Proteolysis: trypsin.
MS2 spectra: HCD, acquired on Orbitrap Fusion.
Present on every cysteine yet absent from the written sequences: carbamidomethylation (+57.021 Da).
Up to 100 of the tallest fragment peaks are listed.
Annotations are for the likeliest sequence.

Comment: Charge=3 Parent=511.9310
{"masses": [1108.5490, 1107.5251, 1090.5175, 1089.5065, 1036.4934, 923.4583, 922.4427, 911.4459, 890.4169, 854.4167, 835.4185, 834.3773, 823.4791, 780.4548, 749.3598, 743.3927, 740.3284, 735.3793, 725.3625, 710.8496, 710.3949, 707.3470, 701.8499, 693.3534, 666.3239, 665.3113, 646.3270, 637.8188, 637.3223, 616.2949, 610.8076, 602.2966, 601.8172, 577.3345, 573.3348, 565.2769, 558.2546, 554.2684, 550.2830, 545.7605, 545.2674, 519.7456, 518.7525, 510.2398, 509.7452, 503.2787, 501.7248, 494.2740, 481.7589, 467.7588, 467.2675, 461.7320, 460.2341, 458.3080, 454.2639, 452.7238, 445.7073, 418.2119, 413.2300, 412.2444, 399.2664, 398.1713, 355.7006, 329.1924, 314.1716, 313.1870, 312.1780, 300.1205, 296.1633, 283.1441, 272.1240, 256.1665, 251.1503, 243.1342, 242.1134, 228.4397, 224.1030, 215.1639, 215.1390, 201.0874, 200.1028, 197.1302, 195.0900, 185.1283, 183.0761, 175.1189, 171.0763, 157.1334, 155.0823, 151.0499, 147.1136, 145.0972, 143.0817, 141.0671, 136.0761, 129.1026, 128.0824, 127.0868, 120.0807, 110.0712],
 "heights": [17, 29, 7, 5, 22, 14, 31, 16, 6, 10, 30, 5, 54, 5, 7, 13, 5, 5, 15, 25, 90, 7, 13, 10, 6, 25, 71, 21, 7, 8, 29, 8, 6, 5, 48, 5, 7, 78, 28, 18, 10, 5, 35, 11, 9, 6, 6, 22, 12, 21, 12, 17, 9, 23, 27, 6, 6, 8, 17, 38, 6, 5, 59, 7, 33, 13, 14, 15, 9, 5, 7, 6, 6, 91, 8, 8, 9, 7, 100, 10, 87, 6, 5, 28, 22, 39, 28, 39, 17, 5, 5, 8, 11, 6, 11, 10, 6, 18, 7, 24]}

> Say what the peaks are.
175.1189 = y1, 312.1780 = y2, 413.2300 = y3, 550.2830 = y4, 665.3113 = y5, 835.4185 = y7, 418.2119 = y7^2, 922.4427 = y8, 461.7320 = y8^2, 1036.4934 = y9, 518.7525 = y9^2, 1107.5251 = y10, 554.2684 = y10^2, 610.8076 = y11^2, 646.3270 = y12^2, 710.8496 = y13^2, 243.1342 = b2, 314.1716 = b3, 452.7238 = y8-H2O^2, 509.7452 = y9-H2O^2, 510.2398 = y9-NH3^2, 1089.5065 = y10-H2O, 545.2674 = y10-H2O^2, 545.7605 = y10-NH3^2, 602.2966 = y11-NH3^2, 637.3223 = y12-H2O^2, 637.8188 = y12-NH3^2, 701.8499 = y13-H2O^2, 296.1633 = b3-H2O, 215.1390 = a2, 157.1334 = int AI-CO, 183.0761 = int EA-H2O, 185.1283 = int AI, 201.0874 = int EA, 256.1665 = int AIA, 110.0712 = imm H, 1090.5175 = y10-H2O+i

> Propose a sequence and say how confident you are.
LEAIANSGLDHTHR - 99%

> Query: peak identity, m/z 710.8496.
The signal at m/z 710.8496 corresponds to y13^2, namely the last 13 residues (EAIANSGLDHTHR), charge 2+.

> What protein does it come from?
Choline transporter-like protein 1 (Slc44a1, Q8VII6), residues 75 to 88.

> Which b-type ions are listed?
b2 and b3.